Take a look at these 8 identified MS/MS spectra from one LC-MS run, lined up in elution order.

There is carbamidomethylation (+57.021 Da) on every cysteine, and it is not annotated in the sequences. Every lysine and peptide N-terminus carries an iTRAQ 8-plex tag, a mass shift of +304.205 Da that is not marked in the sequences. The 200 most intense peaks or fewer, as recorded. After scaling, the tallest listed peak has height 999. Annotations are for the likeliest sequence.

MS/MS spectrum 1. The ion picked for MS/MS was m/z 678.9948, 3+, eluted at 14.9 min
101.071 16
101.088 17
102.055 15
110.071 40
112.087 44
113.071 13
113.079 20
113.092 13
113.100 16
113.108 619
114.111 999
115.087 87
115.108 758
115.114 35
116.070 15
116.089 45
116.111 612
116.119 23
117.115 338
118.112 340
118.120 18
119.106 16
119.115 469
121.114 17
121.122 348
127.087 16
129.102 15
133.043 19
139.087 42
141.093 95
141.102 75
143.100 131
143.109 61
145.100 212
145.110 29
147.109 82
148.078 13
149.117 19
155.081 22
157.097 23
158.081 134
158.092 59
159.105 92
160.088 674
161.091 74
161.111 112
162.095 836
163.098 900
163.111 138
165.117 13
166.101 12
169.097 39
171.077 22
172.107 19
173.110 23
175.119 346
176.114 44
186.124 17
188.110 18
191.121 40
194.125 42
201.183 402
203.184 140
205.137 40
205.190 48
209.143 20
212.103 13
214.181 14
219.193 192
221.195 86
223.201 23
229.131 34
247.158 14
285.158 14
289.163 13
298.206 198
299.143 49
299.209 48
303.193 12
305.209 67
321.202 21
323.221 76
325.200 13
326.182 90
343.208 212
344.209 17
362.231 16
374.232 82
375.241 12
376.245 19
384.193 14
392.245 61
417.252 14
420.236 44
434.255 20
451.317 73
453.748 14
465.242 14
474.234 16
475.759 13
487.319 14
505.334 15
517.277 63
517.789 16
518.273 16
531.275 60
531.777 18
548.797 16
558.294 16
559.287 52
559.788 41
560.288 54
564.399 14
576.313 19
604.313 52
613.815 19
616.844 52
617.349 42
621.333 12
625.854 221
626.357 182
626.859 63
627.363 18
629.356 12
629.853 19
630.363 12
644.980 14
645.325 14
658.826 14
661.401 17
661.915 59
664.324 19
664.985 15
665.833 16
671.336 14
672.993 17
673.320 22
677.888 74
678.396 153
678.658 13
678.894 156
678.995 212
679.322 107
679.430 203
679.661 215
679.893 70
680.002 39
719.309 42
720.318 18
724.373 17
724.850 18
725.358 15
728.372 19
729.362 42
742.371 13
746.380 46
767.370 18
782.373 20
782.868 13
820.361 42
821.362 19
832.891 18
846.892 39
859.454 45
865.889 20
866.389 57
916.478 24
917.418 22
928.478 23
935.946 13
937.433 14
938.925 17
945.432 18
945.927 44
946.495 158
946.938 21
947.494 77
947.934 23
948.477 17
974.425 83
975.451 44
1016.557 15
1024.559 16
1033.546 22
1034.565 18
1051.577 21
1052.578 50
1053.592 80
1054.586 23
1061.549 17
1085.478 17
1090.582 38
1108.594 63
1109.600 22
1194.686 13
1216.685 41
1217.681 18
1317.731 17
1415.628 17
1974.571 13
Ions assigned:
175.119,y1
343.208,y3
172.107,y3²⁺
559.287,y5
719.309,y6
820.361,y7
917.418,y8
974.425,y9
465.242,b1
621.333,b2
1061.549,b6
531.275,b6²⁺
658.826,b9²⁺
782.373,b11²⁺
846.892,b12²⁺
158.092,y1-NH3
229.131,y2-NH3
325.200,y3-H2O
326.182,y3-NH3
1085.478,y10-NH3
604.313,b2-NH3
916.478,b5-NH3
1033.546,a6
672.993,precursor-H2O³⁺
673.320,precursor-NH3³⁺
678.995,precursor³⁺
101.071,immonium Q
102.055,immonium E
112.087,immonium R-NH3
133.043,immonium C(cam)
113.108,tag reporter
114.111,tag reporter
115.108,tag reporter
115.114,tag reporter
116.111,tag reporter
116.119,tag reporter
117.115,tag reporter
118.112,tag reporter
118.120,tag reporter
119.106,tag reporter
119.115,tag reporter
121.114,tag reporter
121.122,tag reporter
344.209,y3+i
531.777,b6²⁺+i
720.318,y6+i
782.868,b11²⁺+i
821.362,y7+i
Candidates, best first:
1. CRPNTQGPTCSEPAR, 0.90

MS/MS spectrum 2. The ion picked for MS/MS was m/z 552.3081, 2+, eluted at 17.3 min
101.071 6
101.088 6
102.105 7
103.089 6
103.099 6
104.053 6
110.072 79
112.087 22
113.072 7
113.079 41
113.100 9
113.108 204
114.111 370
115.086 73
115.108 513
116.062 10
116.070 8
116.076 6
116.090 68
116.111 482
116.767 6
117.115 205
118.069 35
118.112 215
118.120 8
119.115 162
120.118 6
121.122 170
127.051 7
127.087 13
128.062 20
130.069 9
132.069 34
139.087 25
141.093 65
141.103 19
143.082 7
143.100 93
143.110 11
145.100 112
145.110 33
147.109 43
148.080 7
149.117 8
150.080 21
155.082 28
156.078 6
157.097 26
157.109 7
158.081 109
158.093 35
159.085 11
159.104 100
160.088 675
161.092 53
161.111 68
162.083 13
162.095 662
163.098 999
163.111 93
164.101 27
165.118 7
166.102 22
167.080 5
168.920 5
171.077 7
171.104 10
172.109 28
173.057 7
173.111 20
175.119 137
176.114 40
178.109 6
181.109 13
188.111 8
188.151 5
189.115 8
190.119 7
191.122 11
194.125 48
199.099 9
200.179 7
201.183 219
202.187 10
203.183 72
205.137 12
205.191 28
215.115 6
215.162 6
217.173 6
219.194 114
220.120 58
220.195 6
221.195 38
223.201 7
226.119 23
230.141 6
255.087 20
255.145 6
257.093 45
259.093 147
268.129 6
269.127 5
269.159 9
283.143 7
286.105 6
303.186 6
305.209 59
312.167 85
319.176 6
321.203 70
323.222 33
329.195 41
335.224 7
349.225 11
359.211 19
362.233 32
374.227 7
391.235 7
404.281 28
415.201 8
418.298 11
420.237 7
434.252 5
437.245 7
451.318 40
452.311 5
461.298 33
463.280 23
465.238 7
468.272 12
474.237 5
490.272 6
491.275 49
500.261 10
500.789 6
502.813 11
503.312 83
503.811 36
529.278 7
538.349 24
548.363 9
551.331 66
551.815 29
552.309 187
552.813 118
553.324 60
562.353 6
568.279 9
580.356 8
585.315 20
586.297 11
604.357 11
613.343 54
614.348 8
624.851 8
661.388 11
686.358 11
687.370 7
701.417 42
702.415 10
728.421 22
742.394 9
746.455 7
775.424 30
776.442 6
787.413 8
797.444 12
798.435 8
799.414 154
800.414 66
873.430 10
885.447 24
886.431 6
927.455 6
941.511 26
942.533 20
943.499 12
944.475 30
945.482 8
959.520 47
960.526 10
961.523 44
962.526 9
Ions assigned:
175.119,y1
329.195,y3
500.261,y5
613.343,y6
742.394,y7
362.233,b1
491.275,b2
604.357,b3
661.388,b4
775.424,b5
157.109,y1-H2O
158.093,y1-NH3
215.115,y2-NH3
312.167,y3-NH3
463.280,a2
552.309,precursor²⁺
112.087,immonium R-NH3
113.108,tag reporter
114.111,tag reporter
115.108,tag reporter
116.111,tag reporter
117.115,tag reporter
118.112,tag reporter
118.120,tag reporter
119.115,tag reporter
120.118,tag reporter
121.122,tag reporter
552.813,precursor²⁺+i
614.348,y6+i
Candidates, best first:
1. GEIGNPGR, 0.90

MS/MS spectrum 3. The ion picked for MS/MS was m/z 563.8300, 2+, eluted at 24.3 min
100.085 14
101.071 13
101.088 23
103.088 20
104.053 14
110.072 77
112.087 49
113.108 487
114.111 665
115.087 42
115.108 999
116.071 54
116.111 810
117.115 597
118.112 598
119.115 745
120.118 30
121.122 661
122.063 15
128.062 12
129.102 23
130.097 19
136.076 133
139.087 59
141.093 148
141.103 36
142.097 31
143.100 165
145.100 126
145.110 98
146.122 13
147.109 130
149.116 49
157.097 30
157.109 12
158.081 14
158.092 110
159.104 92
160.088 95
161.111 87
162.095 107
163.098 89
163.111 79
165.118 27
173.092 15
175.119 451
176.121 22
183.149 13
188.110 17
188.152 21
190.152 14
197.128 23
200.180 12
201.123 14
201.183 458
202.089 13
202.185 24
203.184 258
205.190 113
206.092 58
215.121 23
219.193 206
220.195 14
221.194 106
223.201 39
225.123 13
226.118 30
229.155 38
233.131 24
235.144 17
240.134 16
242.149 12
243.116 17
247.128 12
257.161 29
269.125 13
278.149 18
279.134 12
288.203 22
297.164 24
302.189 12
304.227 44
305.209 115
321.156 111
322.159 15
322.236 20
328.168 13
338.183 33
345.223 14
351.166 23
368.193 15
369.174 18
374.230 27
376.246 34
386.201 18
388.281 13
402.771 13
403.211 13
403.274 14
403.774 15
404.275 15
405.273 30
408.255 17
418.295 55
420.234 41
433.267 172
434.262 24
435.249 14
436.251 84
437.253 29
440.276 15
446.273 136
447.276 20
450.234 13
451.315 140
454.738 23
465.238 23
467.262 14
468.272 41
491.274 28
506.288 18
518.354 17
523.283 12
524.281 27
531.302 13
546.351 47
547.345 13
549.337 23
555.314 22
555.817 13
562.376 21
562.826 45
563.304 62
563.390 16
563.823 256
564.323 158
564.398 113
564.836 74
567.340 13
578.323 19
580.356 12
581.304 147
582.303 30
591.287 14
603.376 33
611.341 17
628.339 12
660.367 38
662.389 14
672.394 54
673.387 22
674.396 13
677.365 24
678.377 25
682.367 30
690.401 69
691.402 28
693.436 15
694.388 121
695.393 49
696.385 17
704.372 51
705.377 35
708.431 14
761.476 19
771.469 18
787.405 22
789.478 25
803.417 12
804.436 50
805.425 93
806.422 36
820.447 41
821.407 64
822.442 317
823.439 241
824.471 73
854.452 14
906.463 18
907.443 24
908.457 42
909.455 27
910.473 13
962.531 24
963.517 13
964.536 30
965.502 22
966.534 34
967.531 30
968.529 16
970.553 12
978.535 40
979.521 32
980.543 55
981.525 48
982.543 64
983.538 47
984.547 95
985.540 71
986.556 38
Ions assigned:
175.119,y1
338.183,y2
524.281,y4
581.304,y5
694.388,y6
433.267,b1
546.351,b2
603.376,b3
690.401,b4
789.478,b5
157.109,y1-H2O
158.092,y1-NH3
321.156,y2-NH3
677.365,y6-NH3
672.394,b4-H2O
673.387,b4-NH3
771.469,b5-H2O
405.273,a1
518.354,a2
555.314,precursor-NH3²⁺
101.071,immonium Q
112.087,immonium R-NH3
136.076,immonium Y
113.108,tag reporter
114.111,tag reporter
115.108,tag reporter
116.111,tag reporter
117.115,tag reporter
118.112,tag reporter
119.115,tag reporter
120.118,tag reporter
121.122,tag reporter
176.121,y1+i
322.159,y2-NH3+i
555.817,precursor-NH3²⁺+i
582.303,y5+i
674.396,b4-NH3+i
691.402,b4+i
695.393,y6+i
Candidates, best first:
1. QIGSVYR, 0.98

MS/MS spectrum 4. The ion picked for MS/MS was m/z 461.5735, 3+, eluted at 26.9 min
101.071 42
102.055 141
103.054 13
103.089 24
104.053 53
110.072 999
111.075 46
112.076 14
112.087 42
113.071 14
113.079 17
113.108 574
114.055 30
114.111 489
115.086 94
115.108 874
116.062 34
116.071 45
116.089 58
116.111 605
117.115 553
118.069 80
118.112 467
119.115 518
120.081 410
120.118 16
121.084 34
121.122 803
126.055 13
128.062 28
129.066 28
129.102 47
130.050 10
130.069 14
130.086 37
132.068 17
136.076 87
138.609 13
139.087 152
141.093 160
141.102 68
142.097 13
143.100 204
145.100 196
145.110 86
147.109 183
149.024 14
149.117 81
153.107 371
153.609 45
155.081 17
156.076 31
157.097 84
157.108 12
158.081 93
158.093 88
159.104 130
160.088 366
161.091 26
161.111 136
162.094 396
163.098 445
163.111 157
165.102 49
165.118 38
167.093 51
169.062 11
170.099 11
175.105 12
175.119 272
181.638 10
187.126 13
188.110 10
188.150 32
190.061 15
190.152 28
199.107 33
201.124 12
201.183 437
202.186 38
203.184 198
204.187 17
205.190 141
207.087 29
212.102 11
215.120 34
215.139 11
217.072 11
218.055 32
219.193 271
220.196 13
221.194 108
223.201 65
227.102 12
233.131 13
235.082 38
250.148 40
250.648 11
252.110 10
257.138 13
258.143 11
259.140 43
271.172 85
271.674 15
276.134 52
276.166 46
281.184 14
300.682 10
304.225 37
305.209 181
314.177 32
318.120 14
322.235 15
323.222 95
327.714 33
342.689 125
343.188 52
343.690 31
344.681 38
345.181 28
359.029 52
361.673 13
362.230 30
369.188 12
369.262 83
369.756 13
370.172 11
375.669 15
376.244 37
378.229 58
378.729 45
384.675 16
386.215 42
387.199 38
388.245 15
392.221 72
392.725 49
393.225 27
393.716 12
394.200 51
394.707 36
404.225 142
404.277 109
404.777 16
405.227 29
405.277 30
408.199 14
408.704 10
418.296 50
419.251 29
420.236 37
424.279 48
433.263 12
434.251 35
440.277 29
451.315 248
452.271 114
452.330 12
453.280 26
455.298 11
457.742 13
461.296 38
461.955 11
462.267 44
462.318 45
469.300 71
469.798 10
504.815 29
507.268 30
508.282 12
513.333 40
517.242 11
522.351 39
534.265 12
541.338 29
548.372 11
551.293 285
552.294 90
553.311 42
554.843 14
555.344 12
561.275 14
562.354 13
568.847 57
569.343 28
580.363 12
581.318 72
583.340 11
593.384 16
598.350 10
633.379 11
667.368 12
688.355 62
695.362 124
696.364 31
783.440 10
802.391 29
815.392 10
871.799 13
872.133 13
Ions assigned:
175.119,y1
276.166,y2
404.225,y3
551.293,y4
688.355,y5
344.681,y5²⁺
802.391,y6
581.318,b2
695.362,b3
157.108,y1-H2O
158.093,y1-NH3
259.140,y2-NH3
386.215,y3-H2O
387.199,y3-NH3
534.265,y4-NH3
815.392,b4-NH3
408.199,b4-NH3²⁺
424.279,a1
667.368,a3
101.071,immonium Q
102.055,immonium E
110.072,immonium H
112.087,immonium R-NH3
113.108,tag reporter
114.111,tag reporter
115.108,tag reporter
116.111,tag reporter
117.115,tag reporter
118.112,tag reporter
119.115,tag reporter
120.118,tag reporter
121.122,tag reporter
111.075,immonium H+i
345.181,y5²⁺+i
405.227,y3+i
408.704,b4-NH3²⁺+i
552.294,y4+i
696.364,b3+i
Candidates, best first:
1. FENHFQTR, 0.99

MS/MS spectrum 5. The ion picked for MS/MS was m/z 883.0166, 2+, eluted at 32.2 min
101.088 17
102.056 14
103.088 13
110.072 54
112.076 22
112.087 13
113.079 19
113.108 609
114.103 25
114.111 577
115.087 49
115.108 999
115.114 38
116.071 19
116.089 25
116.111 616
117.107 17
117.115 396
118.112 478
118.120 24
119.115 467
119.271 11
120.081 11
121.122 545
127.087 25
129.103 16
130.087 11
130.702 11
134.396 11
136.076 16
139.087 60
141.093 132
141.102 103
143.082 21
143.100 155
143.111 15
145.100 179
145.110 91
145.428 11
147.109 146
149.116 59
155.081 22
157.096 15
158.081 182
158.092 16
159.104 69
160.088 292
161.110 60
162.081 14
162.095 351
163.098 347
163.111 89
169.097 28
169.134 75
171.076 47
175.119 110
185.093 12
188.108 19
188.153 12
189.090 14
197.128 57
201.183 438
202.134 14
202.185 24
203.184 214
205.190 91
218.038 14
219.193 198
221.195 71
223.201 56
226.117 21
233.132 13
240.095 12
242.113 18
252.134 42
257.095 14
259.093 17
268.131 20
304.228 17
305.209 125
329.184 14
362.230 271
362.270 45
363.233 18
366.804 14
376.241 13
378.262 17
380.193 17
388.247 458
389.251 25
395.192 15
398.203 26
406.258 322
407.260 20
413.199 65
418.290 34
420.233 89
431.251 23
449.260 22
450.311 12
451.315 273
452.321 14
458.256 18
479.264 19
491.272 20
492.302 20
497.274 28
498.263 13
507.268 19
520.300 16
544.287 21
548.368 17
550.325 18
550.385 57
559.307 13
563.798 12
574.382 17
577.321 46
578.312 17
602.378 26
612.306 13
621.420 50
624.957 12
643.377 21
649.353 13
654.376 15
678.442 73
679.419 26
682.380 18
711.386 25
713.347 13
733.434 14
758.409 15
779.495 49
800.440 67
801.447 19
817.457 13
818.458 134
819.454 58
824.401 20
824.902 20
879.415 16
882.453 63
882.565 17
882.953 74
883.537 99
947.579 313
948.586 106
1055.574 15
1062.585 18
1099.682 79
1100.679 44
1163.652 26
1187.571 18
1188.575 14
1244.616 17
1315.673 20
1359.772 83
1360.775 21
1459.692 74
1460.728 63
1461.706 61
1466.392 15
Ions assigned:
451.315,y1
550.385,y2
621.420,y3
678.442,y4
779.495,y5
947.579,y7
1163.652,y9
1359.772,y11
406.258,b1
602.378,b3
818.458,b5
800.440,b5-H2O
378.262,a1
574.382,a3
398.203,PATGA internal
413.199,PVTD internal
305.209,whole tag
113.108,tag reporter
114.103,tag reporter
114.111,tag reporter
115.108,tag reporter
115.114,tag reporter
116.111,tag reporter
117.107,tag reporter
117.115,tag reporter
118.112,tag reporter
118.120,tag reporter
119.115,tag reporter
121.122,tag reporter
407.260,b1+i
452.321,y1+i
801.447,b5-H2O+i
819.454,b5+i
948.586,y7+i
1360.775,y11+i
Candidates, best first:
1. TPVTDPATGAVK, 0.99

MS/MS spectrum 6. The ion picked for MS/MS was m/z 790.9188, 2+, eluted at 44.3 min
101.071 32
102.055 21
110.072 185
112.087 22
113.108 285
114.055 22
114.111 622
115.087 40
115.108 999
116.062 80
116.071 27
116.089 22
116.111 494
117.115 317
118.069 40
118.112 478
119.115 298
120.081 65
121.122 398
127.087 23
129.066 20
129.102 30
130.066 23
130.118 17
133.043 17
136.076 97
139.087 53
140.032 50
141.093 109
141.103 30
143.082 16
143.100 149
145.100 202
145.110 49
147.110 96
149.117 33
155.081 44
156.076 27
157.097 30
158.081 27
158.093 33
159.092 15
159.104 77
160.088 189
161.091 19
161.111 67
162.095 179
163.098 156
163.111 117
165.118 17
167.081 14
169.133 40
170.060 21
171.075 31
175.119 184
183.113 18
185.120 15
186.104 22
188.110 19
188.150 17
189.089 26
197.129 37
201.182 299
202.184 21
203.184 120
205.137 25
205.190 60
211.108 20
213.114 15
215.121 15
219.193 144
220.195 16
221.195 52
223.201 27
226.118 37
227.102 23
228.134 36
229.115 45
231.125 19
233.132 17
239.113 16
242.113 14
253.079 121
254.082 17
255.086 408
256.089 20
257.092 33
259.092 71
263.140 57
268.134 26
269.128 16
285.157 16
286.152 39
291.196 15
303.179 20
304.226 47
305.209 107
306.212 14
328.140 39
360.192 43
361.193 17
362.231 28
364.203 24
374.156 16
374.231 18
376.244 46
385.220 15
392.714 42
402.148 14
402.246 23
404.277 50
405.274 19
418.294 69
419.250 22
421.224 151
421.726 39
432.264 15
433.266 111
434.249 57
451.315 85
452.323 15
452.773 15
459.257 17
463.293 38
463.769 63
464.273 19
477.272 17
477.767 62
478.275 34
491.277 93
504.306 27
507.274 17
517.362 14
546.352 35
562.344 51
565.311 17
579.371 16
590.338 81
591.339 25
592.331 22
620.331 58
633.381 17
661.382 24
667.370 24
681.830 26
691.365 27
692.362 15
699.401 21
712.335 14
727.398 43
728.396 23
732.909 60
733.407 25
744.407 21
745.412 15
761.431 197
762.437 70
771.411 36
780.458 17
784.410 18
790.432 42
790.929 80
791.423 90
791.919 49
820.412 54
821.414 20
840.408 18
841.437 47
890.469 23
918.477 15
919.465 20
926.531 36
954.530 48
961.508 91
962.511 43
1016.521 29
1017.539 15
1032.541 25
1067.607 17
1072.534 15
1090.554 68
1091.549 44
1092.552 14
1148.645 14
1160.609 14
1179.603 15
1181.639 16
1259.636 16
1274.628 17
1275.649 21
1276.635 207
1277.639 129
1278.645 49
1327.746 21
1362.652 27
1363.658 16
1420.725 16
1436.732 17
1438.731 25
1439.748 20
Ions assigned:
175.119,y1
303.179,y2
402.246,y3
565.311,y4
761.431,y6
890.469,y7
961.508,y8
1090.554,y9
620.331,b2
691.365,b3
820.412,b4
1016.521,b6
1179.603,b7
158.093,y1-NH3
286.152,y2-NH3
385.220,y3-NH3
744.407,y6-NH3
1072.534,y9-H2O
463.293,a1
592.331,a2
101.071,immonium Q
102.055,immonium E
112.087,immonium R-NH3
136.076,immonium Y
159.092,immonium W
113.108,tag reporter
114.111,tag reporter
115.108,tag reporter
116.111,tag reporter
117.115,tag reporter
118.112,tag reporter
119.115,tag reporter
121.122,tag reporter
692.362,b3+i
745.412,y6-NH3+i
762.437,y6+i
821.414,b4+i
962.511,y8+i
1091.549,y9+i
1092.552,y9+2i
Candidates, best first:
1. WEAEPVYVQR, 0.90

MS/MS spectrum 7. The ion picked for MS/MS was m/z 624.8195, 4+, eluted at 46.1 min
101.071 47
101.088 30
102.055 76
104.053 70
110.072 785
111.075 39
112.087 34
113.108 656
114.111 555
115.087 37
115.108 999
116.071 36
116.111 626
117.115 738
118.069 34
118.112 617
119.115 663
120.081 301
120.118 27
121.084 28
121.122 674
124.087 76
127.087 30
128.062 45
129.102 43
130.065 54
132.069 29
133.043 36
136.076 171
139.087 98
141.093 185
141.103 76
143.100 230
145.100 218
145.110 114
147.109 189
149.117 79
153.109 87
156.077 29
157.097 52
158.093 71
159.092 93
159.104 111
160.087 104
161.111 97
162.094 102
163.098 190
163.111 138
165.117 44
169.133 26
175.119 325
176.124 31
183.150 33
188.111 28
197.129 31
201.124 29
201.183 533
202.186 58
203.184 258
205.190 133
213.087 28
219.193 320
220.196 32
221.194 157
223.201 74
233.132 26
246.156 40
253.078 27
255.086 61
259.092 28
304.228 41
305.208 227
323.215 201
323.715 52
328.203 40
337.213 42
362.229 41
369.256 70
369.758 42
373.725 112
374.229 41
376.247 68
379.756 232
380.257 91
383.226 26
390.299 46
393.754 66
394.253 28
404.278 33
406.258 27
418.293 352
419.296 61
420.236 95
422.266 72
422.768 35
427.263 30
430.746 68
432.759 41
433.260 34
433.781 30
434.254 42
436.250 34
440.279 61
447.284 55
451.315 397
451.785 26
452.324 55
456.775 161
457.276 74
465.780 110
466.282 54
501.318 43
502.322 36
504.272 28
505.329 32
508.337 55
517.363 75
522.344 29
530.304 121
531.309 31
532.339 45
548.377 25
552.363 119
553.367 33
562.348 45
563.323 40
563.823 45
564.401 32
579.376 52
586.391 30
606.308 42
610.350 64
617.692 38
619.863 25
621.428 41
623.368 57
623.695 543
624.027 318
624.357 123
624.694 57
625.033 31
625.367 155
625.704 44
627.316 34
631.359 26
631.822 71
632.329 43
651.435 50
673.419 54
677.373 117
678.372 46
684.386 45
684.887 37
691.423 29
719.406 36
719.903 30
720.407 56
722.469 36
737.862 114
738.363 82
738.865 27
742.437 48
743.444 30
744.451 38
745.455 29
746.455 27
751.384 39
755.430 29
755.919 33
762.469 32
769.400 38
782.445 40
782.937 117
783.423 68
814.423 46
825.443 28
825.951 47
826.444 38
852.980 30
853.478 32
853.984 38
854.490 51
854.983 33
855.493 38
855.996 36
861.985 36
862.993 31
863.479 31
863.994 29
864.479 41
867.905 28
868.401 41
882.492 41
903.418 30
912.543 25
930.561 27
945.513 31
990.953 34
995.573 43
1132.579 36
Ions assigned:
175.119,y1
530.304,y5
677.373,y6
814.423,y7
631.822,y10²⁺
737.862,y12²⁺
867.905,y14²⁺
903.418,y15²⁺
418.293,b1
517.363,b2
691.423,b4
762.469,b5
158.093,y1-NH3
586.391,b3-H2O
673.419,b4-H2O
744.451,b5-H2O
751.384,b11-H2O²⁺
390.299,a1
101.071,immonium Q
102.055,immonium E
104.053,immonium M
110.072,immonium H
112.087,immonium R-NH3
136.076,immonium Y
113.108,tag reporter
114.111,tag reporter
115.108,tag reporter
116.111,tag reporter
117.115,tag reporter
118.112,tag reporter
119.115,tag reporter
120.118,tag reporter
121.122,tag reporter
111.075,immonium H+i
176.124,y1+i
419.296,b1+i
531.309,y5+i
632.329,y10²⁺+i
678.372,y6+i
738.363,y12²⁺+i
738.865,y12²⁺+2i
745.455,b5-H2O+i
746.455,b5-H2O+2i
868.401,y14²⁺+i
Candidates, best first:
1. IVSSAMEPDREYHFGQAVR, 0.90

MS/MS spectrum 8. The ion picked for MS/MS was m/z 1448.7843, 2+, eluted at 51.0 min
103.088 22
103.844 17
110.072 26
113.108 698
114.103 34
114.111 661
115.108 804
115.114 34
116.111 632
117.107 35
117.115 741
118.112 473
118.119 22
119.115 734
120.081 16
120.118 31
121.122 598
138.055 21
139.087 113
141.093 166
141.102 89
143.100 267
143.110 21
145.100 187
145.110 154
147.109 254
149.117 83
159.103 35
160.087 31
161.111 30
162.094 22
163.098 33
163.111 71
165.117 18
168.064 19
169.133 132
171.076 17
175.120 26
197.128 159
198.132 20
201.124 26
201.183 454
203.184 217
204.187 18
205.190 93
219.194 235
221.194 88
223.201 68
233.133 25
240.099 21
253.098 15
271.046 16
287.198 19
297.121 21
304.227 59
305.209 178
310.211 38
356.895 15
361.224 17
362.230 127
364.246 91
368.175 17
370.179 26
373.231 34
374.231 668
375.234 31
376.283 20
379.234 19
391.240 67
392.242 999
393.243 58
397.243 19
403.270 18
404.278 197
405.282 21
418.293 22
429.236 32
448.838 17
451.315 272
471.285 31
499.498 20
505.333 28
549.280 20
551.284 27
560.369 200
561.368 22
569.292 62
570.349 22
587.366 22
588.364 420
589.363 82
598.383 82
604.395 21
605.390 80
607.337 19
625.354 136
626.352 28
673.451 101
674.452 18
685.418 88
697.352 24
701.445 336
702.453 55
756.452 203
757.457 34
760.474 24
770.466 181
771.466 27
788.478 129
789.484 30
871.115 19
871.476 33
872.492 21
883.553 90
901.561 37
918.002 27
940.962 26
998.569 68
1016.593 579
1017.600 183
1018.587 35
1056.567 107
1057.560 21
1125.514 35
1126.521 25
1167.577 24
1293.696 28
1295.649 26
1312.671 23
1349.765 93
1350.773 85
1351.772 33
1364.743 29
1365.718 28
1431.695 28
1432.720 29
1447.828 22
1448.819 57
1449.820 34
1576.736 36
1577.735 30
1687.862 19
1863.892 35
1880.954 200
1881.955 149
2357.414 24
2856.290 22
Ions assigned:
451.315,y1
598.383,y2
685.418,y3
756.452,y4
871.476,y5
1312.671,y9
1880.954,y15
392.242,b1
588.364,b3
701.445,b4
788.478,b5
901.561,b6
1016.593,b7
1295.649,y9-NH3
471.285,b2-H2O
570.349,b3-H2O
770.466,b5-H2O
883.553,b6-H2O
998.569,b7-H2O
364.246,a1
560.369,a3
673.451,a4
169.133,PV-CO internal
197.128,PV internal
201.124,IS internal
310.211,PVI internal
397.243,PVIS internal
569.292,PPSSTV internal
625.354,PVISID internal
305.209,whole tag
113.108,tag reporter
114.103,tag reporter
114.111,tag reporter
115.108,tag reporter
115.114,tag reporter
116.111,tag reporter
117.107,tag reporter
117.115,tag reporter
118.112,tag reporter
118.119,tag reporter
119.115,tag reporter
120.118,tag reporter
121.122,tag reporter
198.132,PV internal+i
393.243,b1+i
561.368,a3+i
589.363,b3+i
626.352,PVISID internal+i
674.452,a4+i
702.453,b4+i
757.457,y4+i
771.466,b5-H2O+i
789.484,b5+i
1017.600,b7+i
1881.955,y15+i
Candidates, best first:
1. SPVISIDPPSSTVQQGQDASFK, 0.99

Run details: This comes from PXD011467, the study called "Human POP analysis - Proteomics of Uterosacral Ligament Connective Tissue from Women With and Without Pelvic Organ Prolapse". organism=Homo sapiens. The study looks for proteins that differ in uterosacral ligament connective tissue between women with pelvic organ prolapse and control women. Tissue from four prolapse patients and four controls was labelled with iTRAQ, and the labelled samples were pooled and analysed together; candidates were checked by western blot. Sample conditions: material: uterosacral ligament connective tissue. The proteins were cleaved with trypsin. These spectra were measured on Q Exactive.